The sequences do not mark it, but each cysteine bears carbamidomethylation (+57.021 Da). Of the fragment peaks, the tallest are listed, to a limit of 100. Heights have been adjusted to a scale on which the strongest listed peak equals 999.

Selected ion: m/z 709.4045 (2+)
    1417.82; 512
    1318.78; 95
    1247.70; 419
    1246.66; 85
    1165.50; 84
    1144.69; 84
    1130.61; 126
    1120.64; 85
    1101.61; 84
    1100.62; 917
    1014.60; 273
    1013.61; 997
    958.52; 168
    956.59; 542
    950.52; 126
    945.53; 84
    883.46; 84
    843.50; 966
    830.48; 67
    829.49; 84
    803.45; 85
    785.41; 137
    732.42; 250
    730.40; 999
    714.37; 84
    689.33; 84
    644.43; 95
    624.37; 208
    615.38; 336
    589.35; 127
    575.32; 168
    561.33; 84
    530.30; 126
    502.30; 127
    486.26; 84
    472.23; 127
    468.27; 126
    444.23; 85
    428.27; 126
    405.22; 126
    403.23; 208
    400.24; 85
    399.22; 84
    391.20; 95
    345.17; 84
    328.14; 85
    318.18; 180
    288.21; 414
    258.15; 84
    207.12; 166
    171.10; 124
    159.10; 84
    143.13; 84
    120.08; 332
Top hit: VAFSGILDIVDIR, firm
Modified residues: none
Precursor mass error: -2.3 ppm
Bonds covered: 10 of 12
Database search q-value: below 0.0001
Protein's organism: Mus musculus
Order not shown by the fragments: V1-A2, I12-R13
Matched peaks: y(6) 730.40, y(9) 1013.61, y(7) 843.50, y(10) 1100.62, y(8) 956.59, y(11) 1247.70, y(5) 615.38, Imm-F 120.08, y(3) 403.23, b(3) 318.18, b(6) 575.32, b(8)-H2O 785.41, y(4) 502.30, b(4) 405.22, b(11) 1130.61, b(5)-H2O 444.23, int. SGI 258.15

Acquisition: The sample derives from Mus musculus. Proteolysis: trypsin. Mass spectrometer: TripleTOF 5600.